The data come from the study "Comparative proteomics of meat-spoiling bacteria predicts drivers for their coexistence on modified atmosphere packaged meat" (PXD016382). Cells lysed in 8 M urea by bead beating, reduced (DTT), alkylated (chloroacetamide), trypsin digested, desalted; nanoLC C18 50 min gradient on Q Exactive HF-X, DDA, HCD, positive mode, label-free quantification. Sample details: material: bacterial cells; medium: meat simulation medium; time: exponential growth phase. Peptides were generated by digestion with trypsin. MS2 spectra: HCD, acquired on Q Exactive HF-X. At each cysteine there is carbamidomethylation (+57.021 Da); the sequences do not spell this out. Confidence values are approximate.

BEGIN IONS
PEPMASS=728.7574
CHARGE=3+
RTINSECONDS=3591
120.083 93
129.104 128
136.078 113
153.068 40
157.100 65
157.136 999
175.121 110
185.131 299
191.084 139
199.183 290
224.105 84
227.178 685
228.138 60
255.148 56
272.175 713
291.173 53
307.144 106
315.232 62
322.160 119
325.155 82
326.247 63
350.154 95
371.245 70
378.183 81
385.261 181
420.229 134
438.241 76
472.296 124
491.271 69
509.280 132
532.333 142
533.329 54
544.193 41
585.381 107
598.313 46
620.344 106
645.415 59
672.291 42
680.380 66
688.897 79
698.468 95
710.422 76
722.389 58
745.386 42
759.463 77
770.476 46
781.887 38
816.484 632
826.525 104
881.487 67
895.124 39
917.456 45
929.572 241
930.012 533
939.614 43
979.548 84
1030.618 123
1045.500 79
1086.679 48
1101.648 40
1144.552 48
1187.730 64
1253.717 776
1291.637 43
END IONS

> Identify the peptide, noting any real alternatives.
ILVPSEDDKTFIQLITPVR
Confidence: 95%

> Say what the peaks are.
- y1, 175.12
- y3, 371.25
- y4, 472.30
- y5, 585.38
- y6, 698.47
- y7, 826.53
- y8, 939.61
- y9, 1086.68
- y10, 1187.73
- y15^2, 881.49
- y16^2, 930.01
- y16^3, 620.34
- y17^2, 979.55
- b2, 227.18
- b3, 326.25
- y4-NH3^2, 228.14
- a2, 199.18
- internal PSEDD, 544.19
- internal PSEDDK, 672.29
- imm. F, 120.08